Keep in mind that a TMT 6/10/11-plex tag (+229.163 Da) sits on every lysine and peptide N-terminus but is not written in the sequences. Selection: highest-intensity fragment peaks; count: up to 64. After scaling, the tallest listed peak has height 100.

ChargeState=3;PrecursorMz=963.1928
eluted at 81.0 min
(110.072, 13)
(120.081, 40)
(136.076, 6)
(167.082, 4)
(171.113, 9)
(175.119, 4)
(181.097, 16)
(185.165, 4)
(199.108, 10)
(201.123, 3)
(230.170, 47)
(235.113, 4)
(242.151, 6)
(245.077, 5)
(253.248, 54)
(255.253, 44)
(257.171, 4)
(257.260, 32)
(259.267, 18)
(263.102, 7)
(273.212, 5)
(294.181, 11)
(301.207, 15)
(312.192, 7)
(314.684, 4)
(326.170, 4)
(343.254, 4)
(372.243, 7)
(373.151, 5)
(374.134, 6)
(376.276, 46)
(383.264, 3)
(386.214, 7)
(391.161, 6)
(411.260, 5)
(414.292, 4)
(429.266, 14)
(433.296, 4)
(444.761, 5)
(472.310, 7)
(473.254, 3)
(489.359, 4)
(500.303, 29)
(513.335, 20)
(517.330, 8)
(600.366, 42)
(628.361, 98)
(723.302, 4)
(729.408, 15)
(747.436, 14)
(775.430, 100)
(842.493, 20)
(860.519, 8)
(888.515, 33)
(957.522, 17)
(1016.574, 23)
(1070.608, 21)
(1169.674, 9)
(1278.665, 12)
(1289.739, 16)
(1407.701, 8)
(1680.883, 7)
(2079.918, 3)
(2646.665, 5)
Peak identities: 110.072 = H immonium; 120.081 = F immonium; 171.113 = int PT-28; 181.097 = int PT-18; 199.108 = int PT; 230.170 = intact tag; 242.151 = int IQ; 245.077 = int DE; 257.171 = y2^2+; 263.102 = int FD; 273.212 = a1; 294.181 = int PTL-18; 301.207 = b1; 312.192 = int PTL; 372.243 = b2; 376.276 = y1; 391.161 = int QFD; 411.260 = int PTLV; 429.266 = b3; 472.310 = a4; 500.303 = b4; 513.335 = y2; 600.366 = y3; 628.361 = b5; 729.408 = y4; 747.436 = a6; 775.430 = b6; 842.493 = y5; 860.519 = a7; 888.515 = b7; 957.522 = y6; 1016.574 = b8; 1070.608 = y7; 1169.674 = y8; 1278.665 = b10; 1407.701 = b11
Best candidate: AAGAQFIQFDEPTLVLDLESHK
Conf.: 0.99
Modified residues: only the fixed ones; Calculated monoisotopic mass: 2886.5533 Da; Bonds covered: 18 of 21; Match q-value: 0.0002; Residues the ladder does not order: F9-D10, P12-L14

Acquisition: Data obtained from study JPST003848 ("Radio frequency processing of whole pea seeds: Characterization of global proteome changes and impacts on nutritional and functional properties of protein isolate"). Sample: Lathyrus oleraceus subsp. oleraceus. The sample: material: seed protein isolate. Digestion enzyme: trypsin. Acquired on Q Exactive.